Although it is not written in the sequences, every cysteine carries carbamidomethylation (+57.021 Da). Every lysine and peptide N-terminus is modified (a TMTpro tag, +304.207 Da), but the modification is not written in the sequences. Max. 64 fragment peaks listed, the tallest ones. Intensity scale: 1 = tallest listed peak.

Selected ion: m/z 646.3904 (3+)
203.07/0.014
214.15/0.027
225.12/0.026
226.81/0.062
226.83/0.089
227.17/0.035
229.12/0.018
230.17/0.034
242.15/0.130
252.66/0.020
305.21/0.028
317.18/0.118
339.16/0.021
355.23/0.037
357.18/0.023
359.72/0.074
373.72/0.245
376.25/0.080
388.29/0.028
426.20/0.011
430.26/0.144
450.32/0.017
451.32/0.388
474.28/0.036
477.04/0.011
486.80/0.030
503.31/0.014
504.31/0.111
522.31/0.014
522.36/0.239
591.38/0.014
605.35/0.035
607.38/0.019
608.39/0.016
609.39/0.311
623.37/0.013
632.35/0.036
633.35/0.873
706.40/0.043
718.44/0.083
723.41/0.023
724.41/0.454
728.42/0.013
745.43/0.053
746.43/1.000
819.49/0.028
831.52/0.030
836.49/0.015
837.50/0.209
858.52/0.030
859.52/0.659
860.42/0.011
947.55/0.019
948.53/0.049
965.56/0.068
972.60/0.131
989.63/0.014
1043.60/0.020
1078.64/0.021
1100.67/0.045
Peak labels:
y1: 451.32
y2: 522.36
y3: 609.39
y4: 724.41
y5: 837.50
y6: 965.56
y7: 1078.64
b1: 376.25
b2: 504.31
b3: 633.35
b4: 746.43
b5: 859.52
b6: 972.60
b7: 1100.67
y3-H2O: 591.38
y4-H2O: 706.40
y5-H2O: 819.49
y6-H2O: 947.55
y6-NH3: 948.53
y6-H2O^2+: 474.28
b4-H2O: 728.42
a3: 605.35
a4: 718.44
a5: 831.52
int. DS: 203.07
int. LQ-CO: 214.15
int. II: 227.17
int. LD: 229.12
int. LQ: 242.15
int. ILQ: 355.23
int. QLD: 357.18
whole tag: 305.21
Proposed peptides:
  AQEIILQLDSAK	high, 99%
Modifications: only the fixed ones; Precursor error: +0.2 ppm; Intensity explained: 81%; Bonds covered: 11 of 11; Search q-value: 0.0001; Taxon: Bdellovibrio bacteriovorus; Precursor neutral mass: 1936.149 Da

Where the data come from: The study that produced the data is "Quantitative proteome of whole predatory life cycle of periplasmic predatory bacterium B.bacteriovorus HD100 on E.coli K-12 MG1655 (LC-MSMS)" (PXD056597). The biological source of the sample is Bdellovibrio bacteriovorus HD100. Conditions of this sample: strain: HD100 and K-12 MG1655; material: cell pellet; genotype: wild type; medium: Ca/HEPES buffer. Protein cleavage by trypsin. Instrument = Orbitrap Fusion Lumos.